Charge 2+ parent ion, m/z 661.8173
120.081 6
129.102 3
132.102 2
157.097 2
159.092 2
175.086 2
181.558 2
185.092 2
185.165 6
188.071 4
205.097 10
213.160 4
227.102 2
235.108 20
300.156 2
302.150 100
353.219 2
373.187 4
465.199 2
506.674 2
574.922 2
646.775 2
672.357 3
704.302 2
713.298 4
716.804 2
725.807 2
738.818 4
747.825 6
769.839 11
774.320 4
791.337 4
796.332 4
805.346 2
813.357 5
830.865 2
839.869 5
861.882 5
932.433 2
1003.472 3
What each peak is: y2 at 302.15; internal SF at 235.11; y1 at 205.10; a2 at 185.17; immonium F at 120.08; b2 at 213.16; y3 at 373.19; b10-H2O at 1003.47; b9-H2O at 932.43; immonium W at 159.09; internal LGE at 300.16; internal SFET at 465.20
Proposed sequence: VLGESFETSAPW
How sure: probable, 90%
Modifications: none
Monoisotopic mass: 1321.6190 Da
Error: +0.8 ppm
Explained intensity: 63%
From protein: Alkyldihydroxyacetonephosphate synthase, peroxisomal (AGPS, O00116)
Protein positions: 523-534
Species: Homo sapiens
Observed mass: 1321.620 Da

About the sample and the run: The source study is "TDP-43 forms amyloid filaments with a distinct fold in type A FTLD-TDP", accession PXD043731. Species of origin: Homo sapiens. The study determines cryo-EM structures of assembled TDP-43 filaments from prefrontal cortex of individuals with type A FTLD-TDP. Mass spectrometry of the sarkosyl-insoluble, pronase-treated filament fraction was used to identify post-translational modifications of assembled TDP-43. The two runs are STAGE-tip fractions of chymotryptic digests; there is no control group. The digesting enzyme was chymotrypsin. The spectra come from Orbitrap Eclipse, and fragmentation was by HCD.